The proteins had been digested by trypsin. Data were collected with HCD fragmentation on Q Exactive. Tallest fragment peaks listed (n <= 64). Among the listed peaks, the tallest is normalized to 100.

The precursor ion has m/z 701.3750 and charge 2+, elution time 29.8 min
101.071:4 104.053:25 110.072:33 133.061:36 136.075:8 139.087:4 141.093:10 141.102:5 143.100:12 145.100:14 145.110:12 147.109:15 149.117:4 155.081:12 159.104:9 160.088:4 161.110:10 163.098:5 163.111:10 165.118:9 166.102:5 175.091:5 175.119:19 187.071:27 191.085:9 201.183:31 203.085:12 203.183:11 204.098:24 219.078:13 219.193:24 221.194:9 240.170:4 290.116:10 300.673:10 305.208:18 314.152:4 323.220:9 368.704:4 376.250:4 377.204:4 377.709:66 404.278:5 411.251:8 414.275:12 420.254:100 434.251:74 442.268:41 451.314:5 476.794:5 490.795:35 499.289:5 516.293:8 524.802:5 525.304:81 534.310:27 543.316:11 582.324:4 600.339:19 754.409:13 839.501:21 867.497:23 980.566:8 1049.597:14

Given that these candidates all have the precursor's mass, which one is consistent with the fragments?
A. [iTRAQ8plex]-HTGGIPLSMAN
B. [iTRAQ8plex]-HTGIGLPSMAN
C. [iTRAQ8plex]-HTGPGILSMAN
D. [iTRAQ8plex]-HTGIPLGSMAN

C, peptide [iTRAQ8plex]-HTGPGILSMAN.

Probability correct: 99%
Fragment ions: 525.304 b2-18, 434.251 b6^2, 377.709 b5^2, 442.268 b1, 133.061 y1, 490.795 b7^2, 110.072 imm(H), 187.071 y2-17, 534.310 b8^2, 104.053 imm(M), 204.098 y2, 867.497 b6, 839.501 a6, 600.339 b3, 1049.597 b8-18, 219.078 internal SM, 754.409 b5, 155.081 internal GP, 414.275 a1, 203.085 internal MA, 543.316 b2, 290.116 internal SMA, 191.085 internal SM-28, 980.566 b7, 175.091 internal MA-28, 582.324 b3-18, 368.704 b5-18^2